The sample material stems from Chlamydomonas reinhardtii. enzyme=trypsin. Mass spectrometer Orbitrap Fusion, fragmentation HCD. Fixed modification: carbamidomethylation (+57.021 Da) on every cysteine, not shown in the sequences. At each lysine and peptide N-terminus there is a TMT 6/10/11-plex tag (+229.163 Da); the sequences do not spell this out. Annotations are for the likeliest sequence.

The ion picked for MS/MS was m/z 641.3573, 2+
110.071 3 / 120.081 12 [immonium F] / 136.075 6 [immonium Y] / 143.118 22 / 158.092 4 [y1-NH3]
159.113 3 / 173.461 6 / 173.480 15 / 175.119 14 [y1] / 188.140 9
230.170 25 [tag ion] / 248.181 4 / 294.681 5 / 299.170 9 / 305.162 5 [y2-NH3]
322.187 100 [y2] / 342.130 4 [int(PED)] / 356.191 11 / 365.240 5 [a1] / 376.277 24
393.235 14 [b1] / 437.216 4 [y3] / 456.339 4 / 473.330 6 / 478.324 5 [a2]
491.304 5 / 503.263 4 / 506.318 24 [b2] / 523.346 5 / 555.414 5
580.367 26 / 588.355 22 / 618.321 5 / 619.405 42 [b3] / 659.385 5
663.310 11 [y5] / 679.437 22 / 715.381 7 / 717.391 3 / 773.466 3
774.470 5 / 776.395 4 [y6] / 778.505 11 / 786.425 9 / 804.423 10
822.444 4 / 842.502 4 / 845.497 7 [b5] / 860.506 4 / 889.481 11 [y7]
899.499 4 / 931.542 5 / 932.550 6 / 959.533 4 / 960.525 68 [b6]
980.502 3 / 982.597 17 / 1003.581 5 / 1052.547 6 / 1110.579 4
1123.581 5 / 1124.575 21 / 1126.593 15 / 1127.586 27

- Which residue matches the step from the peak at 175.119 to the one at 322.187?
  Gap: 147.068 | Match: phenylalanine (F) | Residue mass: 147.068

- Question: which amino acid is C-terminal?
  R, that is, arginine.

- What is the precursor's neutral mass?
  1280.700 Da, calculated as (m/z − 1.00728) × 2.

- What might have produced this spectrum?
  YLLPEDFR (very strong)

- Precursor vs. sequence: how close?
  The calculated m/z comes out at 641.3557, for an error of +2.5 ppm.